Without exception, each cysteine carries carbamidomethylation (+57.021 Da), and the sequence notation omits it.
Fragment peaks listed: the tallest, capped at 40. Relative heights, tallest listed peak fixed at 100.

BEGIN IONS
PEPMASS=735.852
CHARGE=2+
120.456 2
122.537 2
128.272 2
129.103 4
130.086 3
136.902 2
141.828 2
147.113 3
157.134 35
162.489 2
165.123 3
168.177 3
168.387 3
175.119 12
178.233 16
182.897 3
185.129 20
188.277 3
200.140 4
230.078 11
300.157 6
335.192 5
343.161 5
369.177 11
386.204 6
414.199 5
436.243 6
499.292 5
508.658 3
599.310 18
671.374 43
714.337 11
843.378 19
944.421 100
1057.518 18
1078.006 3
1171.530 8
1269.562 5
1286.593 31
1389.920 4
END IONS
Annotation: y1 +K = 147.113, y3 +ST = 335.192, y4 +T = 436.243, y5 +Y = 599.310, y6 +D = 714.337, y7 +E = 843.378, y8 +T = 944.421, y9 +I = 1057.518, y10 +N = 1171.530, y11 +D = 1286.593, b2 +AL = 185.129, b3 +D = 300.157, b4 +N = 414.199, y1-H2O = 129.103, y1-NH3 = 130.086, y11-NH3 = 1269.562, a2 = 157.134, a4 = 386.204, internal-DN = 230.078, internal-LDN = 343.161
Candidate: ALDNITEDYTSTK
Reliability: secure
Modifications: none
Bonds covered: 10 of 12
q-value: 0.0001
Protein match: DNA mismatch repair protein Msh2 (LOC113498334, A0A7E5W1F4)
Organism: Trichoplusia ni
Order taken from the database: A1-L2, S11-T12

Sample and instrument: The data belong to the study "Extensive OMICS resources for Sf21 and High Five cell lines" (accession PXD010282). The study's record names Spodoptera frugiperda and Trichoplusia ni. The sample: strain: High Five; material: cells; extract: tryptic peptides, high pH reversed-phase prefractionated; method: MaxQuant Andromeda peak list, HCD FTMS. The protein sample was treated with trypsin for digestion. Multiply charged fragments may be listed at their singly charged m/z, since the data were charge-deconvoluted.